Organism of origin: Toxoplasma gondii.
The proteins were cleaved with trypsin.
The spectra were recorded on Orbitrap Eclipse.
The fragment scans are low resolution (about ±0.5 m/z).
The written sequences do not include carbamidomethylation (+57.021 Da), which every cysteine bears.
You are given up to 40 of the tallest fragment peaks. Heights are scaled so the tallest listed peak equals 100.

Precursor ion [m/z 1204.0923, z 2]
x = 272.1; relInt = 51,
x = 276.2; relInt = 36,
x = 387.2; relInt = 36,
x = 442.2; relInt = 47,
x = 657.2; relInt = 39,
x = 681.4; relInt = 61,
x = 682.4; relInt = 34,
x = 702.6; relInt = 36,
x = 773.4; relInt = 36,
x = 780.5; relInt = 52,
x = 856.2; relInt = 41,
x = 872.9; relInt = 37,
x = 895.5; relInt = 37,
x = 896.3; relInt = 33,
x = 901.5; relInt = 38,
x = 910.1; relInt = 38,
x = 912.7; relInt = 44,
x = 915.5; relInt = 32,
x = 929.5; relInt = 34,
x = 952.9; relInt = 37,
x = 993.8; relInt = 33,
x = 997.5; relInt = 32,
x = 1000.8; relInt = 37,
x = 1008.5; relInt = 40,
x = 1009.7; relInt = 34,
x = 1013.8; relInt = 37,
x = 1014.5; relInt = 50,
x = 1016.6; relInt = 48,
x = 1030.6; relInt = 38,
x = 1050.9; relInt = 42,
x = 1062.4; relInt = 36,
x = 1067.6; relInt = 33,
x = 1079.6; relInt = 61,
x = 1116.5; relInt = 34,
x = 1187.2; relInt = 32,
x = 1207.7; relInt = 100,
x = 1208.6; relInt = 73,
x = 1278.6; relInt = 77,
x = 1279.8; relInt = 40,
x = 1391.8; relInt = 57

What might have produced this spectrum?
AVAEALM[Oxidation]ANELAGAALDVFEEEK
Confidence: 0.99

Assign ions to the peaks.
| m/z | ion |
|---|---|
| 1207.7 | y11 |
| 1278.6 | y12 |
| 1208.6 | y11 isotope |
| 681.4 | y5 |
| 1079.6 | y9 |
| 1391.8 | y13 |
| 780.5 | y6 |
| 1016.6 | b10 |
| 442.2 | b5 |
| 1008.5 | y8 |
| 895.5 | y7 |
| 276.2 | y2 |
| 773.4 | b8 |
| 682.4 | y5 isotope |

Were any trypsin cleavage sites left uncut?
It has none.

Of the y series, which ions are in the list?
y2, y5, y6, y7, y8, y9, y11, y12 and y13.